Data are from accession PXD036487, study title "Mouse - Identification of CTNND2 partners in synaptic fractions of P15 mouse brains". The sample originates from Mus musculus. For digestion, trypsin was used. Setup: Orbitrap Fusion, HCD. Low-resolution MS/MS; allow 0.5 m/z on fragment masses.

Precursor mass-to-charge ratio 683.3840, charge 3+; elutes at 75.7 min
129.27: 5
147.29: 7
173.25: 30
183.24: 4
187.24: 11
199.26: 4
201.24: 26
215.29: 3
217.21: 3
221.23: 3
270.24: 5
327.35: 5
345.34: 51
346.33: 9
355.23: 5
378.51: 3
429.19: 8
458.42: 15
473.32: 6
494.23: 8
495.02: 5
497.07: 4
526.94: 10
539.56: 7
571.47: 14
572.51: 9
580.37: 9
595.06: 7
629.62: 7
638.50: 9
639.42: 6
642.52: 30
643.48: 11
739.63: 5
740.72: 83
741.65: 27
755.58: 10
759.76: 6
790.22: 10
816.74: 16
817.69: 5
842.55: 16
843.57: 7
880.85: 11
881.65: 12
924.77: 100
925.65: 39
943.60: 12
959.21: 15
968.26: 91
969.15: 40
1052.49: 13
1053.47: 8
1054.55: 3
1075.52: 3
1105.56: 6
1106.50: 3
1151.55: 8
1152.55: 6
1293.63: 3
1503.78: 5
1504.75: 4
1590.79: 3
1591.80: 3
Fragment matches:
129.27  y1-H2O
147.29  y1
173.25  a2 or y3^2
183.24  b2-H2O
201.24  b2
270.24  b3-H2O
327.35  y3-H2O
345.34  y3
378.51  y7^2
458.42  y4
497.07  b9^2
571.47  y5
595.06  b11-H2O^2
638.50  b12-H2O^2
642.52  y6
643.48  y6 isotope
739.63  b14^2
755.58  y7
759.76  y14^2
816.74  y15^2
842.55  y8
880.85  y16^2
924.77  y17^2
943.60  y9
959.21  y18-H2O^2
968.26  y18^2
1105.56  b10
1106.50  b10 isotope
1293.63  b12
1590.79  b15
1591.80  b15 isotope
Top hit: LSSENFRGTLTSLALLPTK
ID confidence: 0.99
Lower-ranked matches: none found
Monoisotopic mass: 2047.1314 Da; Precursor mass error: -0.6 ppm; Explained intensity: 58%; Protein: WD repeat-containing protein 81 (Wdr81, Q5ND34); Protein positions: 1900-1918; Precursor neutral mass: 2047.130 Da; Order taken from the database: F6-T9, P17-T18